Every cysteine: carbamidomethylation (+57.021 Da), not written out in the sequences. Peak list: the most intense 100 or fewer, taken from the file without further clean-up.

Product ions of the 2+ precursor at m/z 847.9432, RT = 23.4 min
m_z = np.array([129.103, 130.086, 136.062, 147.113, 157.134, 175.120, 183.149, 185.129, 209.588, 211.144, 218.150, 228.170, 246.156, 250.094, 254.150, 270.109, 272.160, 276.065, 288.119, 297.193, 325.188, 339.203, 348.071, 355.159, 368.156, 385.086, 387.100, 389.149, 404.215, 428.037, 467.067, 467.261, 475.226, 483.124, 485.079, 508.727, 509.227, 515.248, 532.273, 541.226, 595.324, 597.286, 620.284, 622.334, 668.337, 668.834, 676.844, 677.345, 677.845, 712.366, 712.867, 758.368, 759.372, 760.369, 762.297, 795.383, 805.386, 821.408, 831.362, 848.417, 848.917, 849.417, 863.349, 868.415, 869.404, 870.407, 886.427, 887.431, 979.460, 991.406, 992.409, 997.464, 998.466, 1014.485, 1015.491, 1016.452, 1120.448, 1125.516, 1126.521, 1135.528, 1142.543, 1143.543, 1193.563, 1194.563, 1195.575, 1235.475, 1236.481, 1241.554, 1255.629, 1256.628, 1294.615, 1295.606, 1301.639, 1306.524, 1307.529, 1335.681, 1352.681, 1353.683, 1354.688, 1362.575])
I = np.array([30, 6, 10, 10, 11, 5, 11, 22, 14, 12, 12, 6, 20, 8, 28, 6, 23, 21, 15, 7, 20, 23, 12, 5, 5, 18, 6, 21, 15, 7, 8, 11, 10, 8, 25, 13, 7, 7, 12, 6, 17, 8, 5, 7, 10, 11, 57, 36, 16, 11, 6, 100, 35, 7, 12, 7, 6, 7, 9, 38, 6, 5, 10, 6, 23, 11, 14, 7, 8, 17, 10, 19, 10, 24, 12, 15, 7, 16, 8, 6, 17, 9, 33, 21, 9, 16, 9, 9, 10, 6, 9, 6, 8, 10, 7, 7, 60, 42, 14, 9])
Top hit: LASAPLQQQPEQGEAK
Estimated probability: 99%
Elemental formula: C72H119N21O26
Calculated monoisotopic mass: 1693.8635 Da
Explained intensity: 60%
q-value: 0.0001
Order taken from the database: L1-A2, P10-E11, G13-E14
Marked peaks: 758.368 [y7] | 1352.681 [y12] | 676.844 [y12^2] | 1353.683 [y12+i] | 677.345 [y12^2+i] | 759.372 [y7+i] | 129.103 [y1-H2O] | 254.150 [b3-H2O] | 1014.485 [y9] | 869.404 [y8-NH3] | 272.160 [b3] | 339.203 [int(PLQ)] | 185.129 [b2] | 325.188 [b4-H2O] | 997.464 [y9-NH3] | 595.324 [int(PLQQQ)] | 1142.543 [y10] | 677.845 [y12^2+2i] | 1125.516 [y10-NH3] | 404.215 [y4] | 1354.688 [y12+2i] | 886.427 [y8] | 218.150 [y2] | 532.273 [y5] | 211.144 [int(PL)] | 1015.491 [y9+i] | 467.261 [int(PLQQ)] | 712.366 [y13^2] | 183.149 [int(PL-CO)] | 668.834 [y12-NH3^2+i] | 157.134 [a2] | 870.407 [y8-NH3+i] | 1255.629 [y11] | 668.337 [y12-NH3^2] | 998.466 [y9-NH3+i] | 147.113 [y1] | 1143.543 [y10+i] | 1126.521 [y10-NH3+i] | 887.431 [y8+i] | 515.248 [y5-NH3] | 760.369 [y7+2i] | 1256.628 [y11+i] | 712.867 [y13^2+i] | 541.226 [int(PEQGE)] | 868.415 [y8-H2O] | 130.086 [y1-NH3] | 355.159 [int(QPE)]

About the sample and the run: Sample from Toxoplasma gondii GT1. Sample details: material: tachyzoites. The protease used was trypsin. Measured on Q Exactive.